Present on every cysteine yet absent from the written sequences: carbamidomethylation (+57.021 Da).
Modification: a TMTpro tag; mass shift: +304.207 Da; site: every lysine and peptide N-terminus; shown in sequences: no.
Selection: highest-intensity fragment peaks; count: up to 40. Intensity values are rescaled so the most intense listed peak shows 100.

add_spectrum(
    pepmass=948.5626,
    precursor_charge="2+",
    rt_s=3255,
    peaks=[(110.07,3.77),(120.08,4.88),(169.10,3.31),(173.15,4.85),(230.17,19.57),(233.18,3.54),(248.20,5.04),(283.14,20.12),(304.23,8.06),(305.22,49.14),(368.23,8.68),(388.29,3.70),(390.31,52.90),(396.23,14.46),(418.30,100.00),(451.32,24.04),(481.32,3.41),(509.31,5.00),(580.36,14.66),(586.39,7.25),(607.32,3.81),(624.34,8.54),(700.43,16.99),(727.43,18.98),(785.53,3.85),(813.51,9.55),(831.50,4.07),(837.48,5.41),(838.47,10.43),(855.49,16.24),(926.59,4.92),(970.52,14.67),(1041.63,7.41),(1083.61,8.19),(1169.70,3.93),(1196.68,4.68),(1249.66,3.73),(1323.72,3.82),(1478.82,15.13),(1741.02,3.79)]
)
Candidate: IPANLLDQFEK
Posterior probability: 50%
Could also be: LPANLLDQFEK, 50%
Marked peaks (top candidate): {"immonium F": 120.08, "int PA": 169.10, "int PAN": 283.14, "whole tag": 305.22, "a1": 390.31, "int PANL": 396.23, "b1": 418.30, "y1": 451.32, "int PANLL": 509.31, "y2": 580.36, "b3": 586.39, "int PANLLD": 624.34, "b4": 700.43, "y3": 727.43, "b5": 813.51, "y4-H2O": 837.48, "y4-NH3": 838.47, "y4": 855.49, "b6": 926.59, "y5": 970.52, "b7": 1041.63, "y6": 1083.61, "b8": 1169.70, "y7": 1196.68, "y10": 1478.82}

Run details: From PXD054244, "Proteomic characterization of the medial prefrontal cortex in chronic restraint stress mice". The sample was obtained from Mus musculus. Sample details: material: medial prefrontal cortex. Proteins were proteolysed with trypsin. Source instrument: Orbitrap Fusion Lumos.